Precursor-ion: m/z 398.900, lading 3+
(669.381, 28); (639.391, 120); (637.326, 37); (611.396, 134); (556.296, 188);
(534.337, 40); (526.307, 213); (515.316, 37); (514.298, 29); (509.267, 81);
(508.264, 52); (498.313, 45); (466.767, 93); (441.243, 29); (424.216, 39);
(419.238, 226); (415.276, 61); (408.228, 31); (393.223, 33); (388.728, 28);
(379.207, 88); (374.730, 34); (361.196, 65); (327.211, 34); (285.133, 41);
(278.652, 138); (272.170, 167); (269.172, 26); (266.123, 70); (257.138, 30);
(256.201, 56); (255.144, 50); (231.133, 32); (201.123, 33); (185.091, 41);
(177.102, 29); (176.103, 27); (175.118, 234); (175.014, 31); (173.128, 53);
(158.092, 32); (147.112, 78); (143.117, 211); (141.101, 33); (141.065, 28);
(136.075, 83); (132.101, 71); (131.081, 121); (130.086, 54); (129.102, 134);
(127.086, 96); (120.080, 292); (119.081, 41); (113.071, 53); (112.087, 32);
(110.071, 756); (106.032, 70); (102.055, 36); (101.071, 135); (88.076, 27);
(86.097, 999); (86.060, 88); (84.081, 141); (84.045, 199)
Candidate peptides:
#1 [+57.0215]-RLAQIHFPR [low, 60%]
Precursor neutral mass: 1193.678 Da
Ions assigned:
mz,ion
84.045,imm. Q-NH3
86.097,imm. L/I
101.071,imm. Q
110.071,imm. H
112.087,imm. R-NH3
120.080,imm. F
158.092,y1-NH3
175.118,y1
255.144,y2-NH3
257.138,int HF-CO
272.170,y2
278.652,y4++
285.133,int HF
327.211,b2
379.207,int QIH
388.728,b6++
393.223,precursor-NH3+++
419.238,y3
498.313,a4
526.307,b4
556.296,y4
611.396,a5
639.391,b5
669.381,y5

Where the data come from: The sample: material: lung. Digested with trypsin. Fragmentation: HCD.